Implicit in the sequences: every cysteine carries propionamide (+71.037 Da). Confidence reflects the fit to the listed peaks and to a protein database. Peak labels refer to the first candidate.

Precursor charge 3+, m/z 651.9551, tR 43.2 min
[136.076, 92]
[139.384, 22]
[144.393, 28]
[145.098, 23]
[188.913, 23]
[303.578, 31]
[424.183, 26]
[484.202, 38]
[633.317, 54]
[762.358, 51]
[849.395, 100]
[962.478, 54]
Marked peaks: 849.395 -> y8, 136.076 -> immonium Y, 633.317 -> y6, 962.478 -> y9, 762.358 -> y7, 484.202 -> internal PAGEE
Proposed sequence: ETDYPAGEELSESGQVDK (weak, 60%)
Measured neutral mass: 1952.843 Da

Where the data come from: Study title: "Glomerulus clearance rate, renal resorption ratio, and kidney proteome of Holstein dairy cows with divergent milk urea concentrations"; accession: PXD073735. The biological material was derived from Bos taurus. Sample details: strain: German Holstein; material: kidney cortex and medulla; medium: total mixed ration, 15% crude protein. The digesting enzyme was trypsin. Source instrument: Q Exactive HF.